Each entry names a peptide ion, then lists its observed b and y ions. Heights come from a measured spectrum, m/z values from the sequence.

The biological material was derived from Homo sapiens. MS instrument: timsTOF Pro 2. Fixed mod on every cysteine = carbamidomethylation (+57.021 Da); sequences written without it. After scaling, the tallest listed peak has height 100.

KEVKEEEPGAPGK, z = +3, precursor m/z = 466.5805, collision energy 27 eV
mass_to_charge 204.134; height 71; label y2
mass_to_charge 429.246; height 47; label y5
mass_to_charge 526.298; height 26; label y6
mass_to_charge 549.277; height 77; label b10²⁺
mass_to_charge 655.341; height 100; label y7
mass_to_charge 743.393; height 66; label b6
mass_to_charge 872.436; height 69; label b7
mass_to_charge 1026.510; height 43; label b9

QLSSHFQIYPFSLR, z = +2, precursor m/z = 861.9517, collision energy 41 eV
mass_to_charge 553.273; height 36; label b5
mass_to_charge 619.356; height 100; label y5
mass_to_charge 700.341; height 12; label b6
mass_to_charge 782.420; height 44; label y6
mass_to_charge 1023.562; height 43; label y8
mass_to_charge 1104.547; height 38; label b9
mass_to_charge 1170.631; height 46; label y9

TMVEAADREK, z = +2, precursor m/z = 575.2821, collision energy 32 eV
mass_to_charge 432.257; height 37; label y3
mass_to_charge 461.206; height 57; label b4
mass_to_charge 532.244; height 51; label b5
mass_to_charge 618.321; height 47; label y5
mass_to_charge 689.358; height 100; label y6
mass_to_charge 818.400; height 84; label y7
mass_to_charge 917.469; height 93; label y8
mass_to_charge 1003.451; height 79; label b9
mass_to_charge 1048.509; height 7; label y9

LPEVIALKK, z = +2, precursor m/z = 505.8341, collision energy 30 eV
mass_to_charge 340.187; height 55; label b3
mass_to_charge 572.413; height 100; label y5
mass_to_charge 671.481; height 52; label y6
mass_to_charge 800.524; height 54; label y7
mass_to_charge 897.577; height 44; label y8

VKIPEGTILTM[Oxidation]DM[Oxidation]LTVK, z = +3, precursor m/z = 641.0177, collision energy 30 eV
mass_to_charge 246.181; height 33; label y2
mass_to_charge 341.255; height 56; label b3
mass_to_charge 363.213; height 65; label b7²⁺
mass_to_charge 460.313; height 87; label y4
mass_to_charge 485.733; height 76; label y8²⁺
mass_to_charge 526.821; height 28; label b10²⁺
mass_to_charge 542.275; height 100; label y9²⁺
mass_to_charge 598.817; height 43; label y10²⁺
mass_to_charge 657.852; height 58; label b12²⁺
mass_to_charge 722.375; height 66; label y6
mass_to_charge 725.419; height 34; label b7
mass_to_charge 731.370; height 40; label b13²⁺
mass_to_charge 790.899; height 76; label y14²⁺
mass_to_charge 838.503; height 61; label b8
mass_to_charge 847.441; height 55; label y15²⁺
mass_to_charge 869.411; height 41; label y7
mass_to_charge 951.587; height 37; label b9
mass_to_charge 970.458; height 48; label y8
mass_to_charge 1052.635; height 41; label b10
mass_to_charge 1083.542; height 58; label y9
mass_to_charge 1354.696; height 18; label y12

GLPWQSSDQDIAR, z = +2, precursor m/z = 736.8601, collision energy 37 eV
mass_to_charge 474.267; height 55; label y4
mass_to_charge 582.303; height 100; label b5
mass_to_charge 602.326; height 96; label y5
mass_to_charge 669.336; height 29; label b6
mass_to_charge 717.353; height 69; label y6
mass_to_charge 804.385; height 42; label y7
mass_to_charge 891.417; height 52; label y8
mass_to_charge 1019.475; height 98; label y9
mass_to_charge 1114.480; height 36; label b10
mass_to_charge 1205.555; height 51; label y10
mass_to_charge 1227.564; height 66; label b11
mass_to_charge 1302.607; height 57; label y11

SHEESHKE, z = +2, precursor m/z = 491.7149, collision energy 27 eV
mass_to_charge 413.214; height 71; label y3
mass_to_charge 483.183; height 73; label b4
mass_to_charge 629.289; height 41; label y5
mass_to_charge 707.274; height 100; label b6
mass_to_charge 758.332; height 90; label y6

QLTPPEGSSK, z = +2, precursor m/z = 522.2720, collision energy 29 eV
mass_to_charge 242.150; height 53; label b2
mass_to_charge 343.198; height 79; label b3
mass_to_charge 378.198; height 48; label y4
mass_to_charge 507.241; height 34; label y5
mass_to_charge 604.294; height 84; label y6
mass_to_charge 701.346; height 100; label y7
mass_to_charge 802.394; height 57; label y8
mass_to_charge 915.478; height 45; label y9

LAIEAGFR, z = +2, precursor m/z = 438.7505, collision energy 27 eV
mass_to_charge 379.209; height 59; label y3
mass_to_charge 450.246; height 100; label y4
mass_to_charge 579.289; height 37; label y5
mass_to_charge 692.373; height 29; label y6
mass_to_charge 702.382; height 19; label b7
mass_to_charge 763.410; height 21; label y7

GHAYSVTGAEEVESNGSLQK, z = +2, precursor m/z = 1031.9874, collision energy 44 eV
mass_to_charge 516.220; height 100; label b5
mass_to_charge 615.289; height 34; label b6
mass_to_charge 646.352; height 35; label y6
mass_to_charge 716.336; height 51; label b7
mass_to_charge 733.384; height 38; label y7
mass_to_charge 844.395; height 52; label b9
mass_to_charge 961.495; height 52; label y9
mass_to_charge 1102.480; height 38; label b11
mass_to_charge 1201.548; height 62; label b12
mass_to_charge 1219.580; height 62; label y11
mass_to_charge 1330.591; height 56; label b13
mass_to_charge 1347.639; height 31; label y13
mass_to_charge 1634.787; height 54; label y16

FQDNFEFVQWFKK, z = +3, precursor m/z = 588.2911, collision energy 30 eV
mass_to_charge 422.276; height 60; label y3
mass_to_charge 505.204; height 65; label b4
mass_to_charge 608.355; height 29; label y4
mass_to_charge 686.856; height 46; label y10²⁺
mass_to_charge 736.414; height 83; label y5
mass_to_charge 744.370; height 100; label y11²⁺
mass_to_charge 781.315; height 35; label b6
mass_to_charge 808.399; height 75; label y12²⁺
mass_to_charge 808.880; height 42; label b12²⁺
mass_to_charge 835.482; height 44; label y6
mass_to_charge 928.384; height 54; label b7
mass_to_charge 982.551; height 35; label y7
mass_to_charge 1111.594; height 55; label y8

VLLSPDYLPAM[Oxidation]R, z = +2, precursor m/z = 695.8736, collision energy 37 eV
mass_to_charge 213.160; height 65; label b2
mass_to_charge 326.244; height 100; label b3
mass_to_charge 413.276; height 86; label b4
mass_to_charge 490.244; height 46; label y4
mass_to_charge 766.392; height 29; label y6
mass_to_charge 881.419; height 71; label y7
mass_to_charge 978.471; height 88; label y8
mass_to_charge 1065.503; height 59; label y9
mass_to_charge 1178.587; height 42; label y10

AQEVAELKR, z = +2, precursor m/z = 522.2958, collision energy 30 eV
mass_to_charge 303.214; height 46; label y2
mass_to_charge 329.146; height 39; label b3
mass_to_charge 416.298; height 39; label y3
mass_to_charge 499.251; height 30; label b5
mass_to_charge 545.341; height 49; label y4
mass_to_charge 616.378; height 75; label y5
mass_to_charge 628.294; height 35; label b6
mass_to_charge 715.446; height 83; label y6
mass_to_charge 741.378; height 47; label b7
mass_to_charge 844.489; height 100; label y7
mass_to_charge 972.547; height 59; label y8